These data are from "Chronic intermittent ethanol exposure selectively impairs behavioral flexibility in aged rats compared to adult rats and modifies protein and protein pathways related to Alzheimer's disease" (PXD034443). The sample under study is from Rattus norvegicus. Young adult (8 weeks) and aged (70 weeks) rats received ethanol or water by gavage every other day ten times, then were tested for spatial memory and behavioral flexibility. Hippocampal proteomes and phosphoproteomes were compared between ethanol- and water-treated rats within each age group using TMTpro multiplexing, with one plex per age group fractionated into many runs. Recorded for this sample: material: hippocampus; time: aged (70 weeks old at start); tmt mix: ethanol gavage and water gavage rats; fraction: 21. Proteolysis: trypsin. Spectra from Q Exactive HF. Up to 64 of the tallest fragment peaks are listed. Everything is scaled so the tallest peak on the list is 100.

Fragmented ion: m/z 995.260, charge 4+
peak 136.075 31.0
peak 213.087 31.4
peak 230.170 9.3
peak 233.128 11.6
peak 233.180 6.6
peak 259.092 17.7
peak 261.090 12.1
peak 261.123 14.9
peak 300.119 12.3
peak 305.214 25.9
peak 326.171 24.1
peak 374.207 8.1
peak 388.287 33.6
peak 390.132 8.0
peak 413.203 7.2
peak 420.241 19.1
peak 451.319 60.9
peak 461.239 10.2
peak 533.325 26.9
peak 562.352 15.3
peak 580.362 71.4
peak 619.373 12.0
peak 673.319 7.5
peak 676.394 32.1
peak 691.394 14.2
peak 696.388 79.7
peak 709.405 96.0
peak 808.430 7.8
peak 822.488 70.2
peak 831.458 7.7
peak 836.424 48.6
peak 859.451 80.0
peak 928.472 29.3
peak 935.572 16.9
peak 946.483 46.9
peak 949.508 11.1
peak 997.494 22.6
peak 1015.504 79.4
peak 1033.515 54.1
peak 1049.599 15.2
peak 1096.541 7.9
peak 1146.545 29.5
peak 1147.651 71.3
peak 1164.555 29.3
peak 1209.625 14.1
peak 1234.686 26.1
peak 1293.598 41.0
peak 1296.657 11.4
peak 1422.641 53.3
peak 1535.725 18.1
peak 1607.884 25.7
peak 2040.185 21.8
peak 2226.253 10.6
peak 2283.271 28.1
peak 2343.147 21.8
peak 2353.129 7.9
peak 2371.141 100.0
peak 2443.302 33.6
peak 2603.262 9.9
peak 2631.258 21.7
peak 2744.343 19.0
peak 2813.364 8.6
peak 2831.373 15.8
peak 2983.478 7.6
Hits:
1) [+304.2071]-DIYYSSMEEIC[+57.0215]GGEK[+304.2071]PYLSPDILEEK[+304.2071]	confident
PTMs: a TMTpro tag on the N-terminus, carbamidomethylation on C11, a TMTpro tag on K15 and a TMTpro tag on K26
Matched intensity: 89%
Cleavages seen: 22 of 25
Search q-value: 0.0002
Residues whose order the peaks leave open: G13-E14, P16-Y17, P20-D21
What each peak is:
136.075 imm(Y)
213.087 int. PD
233.128 int. PY-CO
259.092 int. EE
261.090 int. ME
261.123 int. PY
300.119 int. SPD
305.214 whole tag
326.171 int. PDI
374.207 int. PYL
390.132 int. MEE
413.203 int. LSPD
420.241 b1
451.319 y1
461.239 int. PYLS
533.325 b2
562.352 y2-H2O
580.362 y2
619.373 int. GEK[+304.2071]
673.319 int. PYLSPD
676.394 int. GGEK[+304.2071]
691.394 y3-H2O
696.388 b3
709.405 y3
822.488 y4
831.458 a4
859.451 b4
928.472 b5-H2O
935.572 y5
946.483 b5
1015.504 b6-H2O
1033.515 b6
1146.545 b7-H2O
1147.651 y7
1164.555 b7
1234.686 y8
1293.598 b8
1422.641 b9
1535.725 b10
1607.884 y11
2040.185 y12
2226.253 y14
2283.271 y15
2343.147 a15
2353.129 b15-H2O
2371.141 b15
2443.302 y16
2603.262 a17
2631.258 b17
2744.343 b18
2813.364 b19-H2O
2831.373 b19